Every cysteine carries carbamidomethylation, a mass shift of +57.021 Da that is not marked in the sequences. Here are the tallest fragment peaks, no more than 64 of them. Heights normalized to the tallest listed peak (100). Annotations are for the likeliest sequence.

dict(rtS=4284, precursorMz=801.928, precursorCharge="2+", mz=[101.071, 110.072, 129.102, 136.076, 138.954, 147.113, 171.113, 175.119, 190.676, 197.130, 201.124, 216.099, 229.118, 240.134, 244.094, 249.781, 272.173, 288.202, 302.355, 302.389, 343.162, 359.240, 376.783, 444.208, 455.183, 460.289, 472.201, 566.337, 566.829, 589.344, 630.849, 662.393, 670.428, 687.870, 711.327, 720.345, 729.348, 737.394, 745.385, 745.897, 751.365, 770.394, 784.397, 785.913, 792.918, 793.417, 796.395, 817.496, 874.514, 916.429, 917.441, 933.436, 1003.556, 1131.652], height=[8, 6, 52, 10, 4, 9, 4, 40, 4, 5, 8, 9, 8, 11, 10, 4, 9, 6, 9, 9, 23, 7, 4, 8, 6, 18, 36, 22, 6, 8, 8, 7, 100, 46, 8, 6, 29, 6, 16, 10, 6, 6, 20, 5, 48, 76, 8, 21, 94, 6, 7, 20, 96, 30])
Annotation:
175.12,y1 +R
288.20,y2 +I
359.24,y3 +A
460.29,y4 +T
670.43,y6 +PI
817.50,y7 +F
874.51,y8 +G
1003.56,y9 +E
1131.65,y10 +K
566.34,y10++
630.85,y11++ +E
687.87,y12++ +N
745.39,y13++ +D
229.12,b2 +LD
343.16,b3 +N
472.20,b4 +E
729.35,b6 +KE
933.44,b8 +GF
455.18,b4-NH3
711.33,b6-H2O
201.12,a2
444.21,a4
792.92,precursor-H2O++
793.42,precursor-NH3++
216.10,internal-NE-CO
244.09,internal-NE
Candidates, best first: {"LDNEKEGFPITAIR": 0.99}
Modified residues: none
Calculated monoisotopic mass: 1601.8413 Da
Intensity explained: 76%
Order not shown by the fragments: P9-I10

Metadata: Sampled organism(s): Homo sapiens. Sample conditions: material: cultured breast cancer cells; fraction: 01. Enzyme: trypsin. Method used for fragmentation: HCD.